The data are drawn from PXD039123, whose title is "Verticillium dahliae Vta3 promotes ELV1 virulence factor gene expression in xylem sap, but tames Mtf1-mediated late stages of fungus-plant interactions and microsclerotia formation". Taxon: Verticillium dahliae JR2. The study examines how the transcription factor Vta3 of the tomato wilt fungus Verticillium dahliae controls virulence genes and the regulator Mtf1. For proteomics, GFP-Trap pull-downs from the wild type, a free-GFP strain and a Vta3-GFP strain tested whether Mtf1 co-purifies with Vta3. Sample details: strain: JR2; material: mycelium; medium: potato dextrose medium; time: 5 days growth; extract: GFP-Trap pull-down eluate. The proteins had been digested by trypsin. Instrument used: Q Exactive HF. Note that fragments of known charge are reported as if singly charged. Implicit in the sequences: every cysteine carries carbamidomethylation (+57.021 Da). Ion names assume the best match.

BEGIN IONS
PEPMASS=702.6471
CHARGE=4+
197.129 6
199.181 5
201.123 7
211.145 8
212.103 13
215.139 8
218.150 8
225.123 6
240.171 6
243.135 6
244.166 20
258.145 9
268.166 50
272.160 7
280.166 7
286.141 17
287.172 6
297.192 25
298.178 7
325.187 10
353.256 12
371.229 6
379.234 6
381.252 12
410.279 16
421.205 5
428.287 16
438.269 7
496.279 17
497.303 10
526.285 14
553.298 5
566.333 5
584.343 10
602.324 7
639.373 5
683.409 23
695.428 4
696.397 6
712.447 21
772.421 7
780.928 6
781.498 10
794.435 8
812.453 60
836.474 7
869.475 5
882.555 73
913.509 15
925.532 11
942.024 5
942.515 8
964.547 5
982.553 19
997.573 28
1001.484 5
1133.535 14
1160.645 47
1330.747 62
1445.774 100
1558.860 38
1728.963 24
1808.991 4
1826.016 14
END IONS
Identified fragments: y2+ +AK (218.15), y4+ +PL (428.29), y6+ +QR (712.45), y8+ +GI (882.56), y9+ +D (997.57), y10+ +Y (1160.65), y12+ +GI (1330.75), y13+ +N[+0.9840] (1445.77), y14+ +L (1558.86), y15++ +L (836.47), y16+ +G (1728.96), y17+ +P (1826.02), y17++ (913.51), y18++ +G (942.02), b3+ +TGK (287.17), b5+ +PL (497.30), b6+ +S (584.34), b7+ +V (683.41), b8+ +E (812.45), b9+ +L (925.53), b10+ +G (982.55), y2-NH3+ (201.12), y4-H2O+ (410.28), y6-NH3+ (695.43), y17-NH3+ (1808.99), b6-H2O+ (566.33), b8-H2O+ (794.44), b10-H2O+ (964.55), internal PL (211.15), internal GPG (212.10), internal EL-CO (215.14), internal EL-H2O (225.12), internal EL (243.14), internal LGP (268.17), internal PLS-H2O (280.17), internal LN[+0.9840]G (286.14), internal PLS (298.18), internal LGPG (325.19), internal PGLL (381.25), internal PGLLN[+0.9840] (496.28), internal PLSVE (526.29), internal PGLLN[+0.9840]G (553.30), internal PLSVEL (639.37)
Leading candidate: TGKPLSVELGPGLLN[+0.9840]GIYDGIQRPLAK, high, 99%
Modified residues: deamidation on N15
Theoretical neutral mass: 2806.5593 Da
Precursor error: +0.0 ppm
Explained intensity: 82%
Cleavages seen: 18 of 26
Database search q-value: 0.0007
Observed mass: 2806.559 Da